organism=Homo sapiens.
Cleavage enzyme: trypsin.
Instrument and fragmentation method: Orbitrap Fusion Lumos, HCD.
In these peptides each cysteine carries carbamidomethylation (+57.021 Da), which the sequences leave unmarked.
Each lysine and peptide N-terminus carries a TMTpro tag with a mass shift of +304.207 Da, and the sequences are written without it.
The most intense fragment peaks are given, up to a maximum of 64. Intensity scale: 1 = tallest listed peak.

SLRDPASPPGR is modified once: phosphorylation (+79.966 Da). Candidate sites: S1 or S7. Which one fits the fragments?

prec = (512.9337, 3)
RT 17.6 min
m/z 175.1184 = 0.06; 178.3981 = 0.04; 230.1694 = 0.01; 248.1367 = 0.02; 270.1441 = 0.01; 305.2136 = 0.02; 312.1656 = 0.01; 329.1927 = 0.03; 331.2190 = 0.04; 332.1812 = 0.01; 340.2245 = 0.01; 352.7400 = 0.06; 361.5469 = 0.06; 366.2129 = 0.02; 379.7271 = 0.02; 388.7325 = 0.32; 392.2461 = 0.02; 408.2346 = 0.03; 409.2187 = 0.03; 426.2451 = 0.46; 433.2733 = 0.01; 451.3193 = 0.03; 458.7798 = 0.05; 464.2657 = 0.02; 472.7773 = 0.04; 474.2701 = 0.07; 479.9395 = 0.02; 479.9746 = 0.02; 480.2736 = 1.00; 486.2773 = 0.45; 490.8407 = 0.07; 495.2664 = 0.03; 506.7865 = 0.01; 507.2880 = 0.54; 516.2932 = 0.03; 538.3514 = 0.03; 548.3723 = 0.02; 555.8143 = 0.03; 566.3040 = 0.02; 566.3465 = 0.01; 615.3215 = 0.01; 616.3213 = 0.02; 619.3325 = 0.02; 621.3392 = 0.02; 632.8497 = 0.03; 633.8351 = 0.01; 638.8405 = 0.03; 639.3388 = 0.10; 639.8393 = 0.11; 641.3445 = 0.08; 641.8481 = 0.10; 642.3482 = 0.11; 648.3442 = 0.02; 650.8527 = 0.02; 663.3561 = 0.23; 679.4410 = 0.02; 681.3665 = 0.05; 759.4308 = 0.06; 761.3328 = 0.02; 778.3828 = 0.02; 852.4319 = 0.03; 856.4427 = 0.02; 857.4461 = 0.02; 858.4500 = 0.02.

There is a fit between b3++ at 331.2190, b4++ at 388.7325 and b6++ at 472.7773 and S7, and none between b3++ at 331.2190, b4++ at 388.7325 and b6++ at 472.7773 and S1. Site: S7. Peptide: SLRDPAS[Phospho]PPGR.

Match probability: 99%
Ion assignments: 175.1184 -> y1; 329.1927 -> y3; 426.2451 -> y4; 761.3328 -> y7; 392.2461 -> b1; 331.2190 -> b3++; 388.7325 -> b4++; 472.7773 -> b6++; 312.1656 -> y3-NH3; 408.2346 -> y4-H2O; 409.2187 -> y4-NH3; 495.2664 -> y5-H3PO4; 248.1367 -> y5-H3PO4++; 566.3040 -> y6-H3PO4; 663.3561 -> y7-H3PO4; 332.1812 -> y7-H3PO4++; 778.3828 -> y8-H3PO4; 759.4308 -> b4-NH3; 379.7271 -> b4-H2O++; 464.2657 -> b6-NH3++; 507.2880 -> b7-H3PO4++; 555.8143 -> b8-H3PO4++; 632.8497 -> b10-H3PO4++; 480.2736 -> p-H3PO4+++; 305.2136 -> cleaved tag